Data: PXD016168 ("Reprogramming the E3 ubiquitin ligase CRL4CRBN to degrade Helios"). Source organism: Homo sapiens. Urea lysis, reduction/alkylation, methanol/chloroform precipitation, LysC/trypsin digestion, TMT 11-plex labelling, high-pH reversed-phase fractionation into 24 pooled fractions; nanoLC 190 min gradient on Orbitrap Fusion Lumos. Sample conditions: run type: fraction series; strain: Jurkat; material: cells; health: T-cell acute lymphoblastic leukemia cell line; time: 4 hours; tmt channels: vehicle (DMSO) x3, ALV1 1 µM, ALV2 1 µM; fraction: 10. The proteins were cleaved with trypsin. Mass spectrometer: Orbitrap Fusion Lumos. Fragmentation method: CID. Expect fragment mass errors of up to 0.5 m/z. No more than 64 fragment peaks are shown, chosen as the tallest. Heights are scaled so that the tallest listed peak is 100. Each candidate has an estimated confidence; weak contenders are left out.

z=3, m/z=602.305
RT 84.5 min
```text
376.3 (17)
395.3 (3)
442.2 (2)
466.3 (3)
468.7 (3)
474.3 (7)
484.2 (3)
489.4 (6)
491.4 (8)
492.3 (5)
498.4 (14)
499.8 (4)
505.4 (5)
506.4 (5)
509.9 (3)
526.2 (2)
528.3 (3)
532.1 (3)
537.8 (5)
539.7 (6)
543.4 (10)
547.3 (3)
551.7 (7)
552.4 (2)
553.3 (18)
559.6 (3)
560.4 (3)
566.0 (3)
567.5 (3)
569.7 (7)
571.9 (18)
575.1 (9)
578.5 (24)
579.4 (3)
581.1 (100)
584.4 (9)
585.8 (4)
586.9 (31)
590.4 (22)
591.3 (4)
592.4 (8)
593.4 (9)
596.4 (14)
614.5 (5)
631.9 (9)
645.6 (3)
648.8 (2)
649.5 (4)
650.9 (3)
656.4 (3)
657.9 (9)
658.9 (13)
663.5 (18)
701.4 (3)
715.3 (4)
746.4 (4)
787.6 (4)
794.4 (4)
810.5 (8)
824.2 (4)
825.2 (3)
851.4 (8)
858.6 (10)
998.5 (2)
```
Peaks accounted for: 376.3 (y(1)), 491.4 (y(2)), 578.5 (y(3)), 649.5 (y(4)), 593.4 (b(3)), 851.4 (b(5)), 998.5 (b(6)), 657.9 (b(10)²⁺), 474.3 (y(2)-NH3), 596.4 (p-H2O³⁺), 579.4 (y(3) isotope)
Rank 1: (tmt)-SFEEEFGTASDK(tmt)
Assignment confidence: very strong
PTMs: a TMT 6/10/11-plex tag on the N-terminus and a TMT 6/10/11-plex tag on K12 | Matched intensity: 19% | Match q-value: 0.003 | Organism: Homo sapiens | Residues whose order the peaks leave open: S1-E3, G7-T8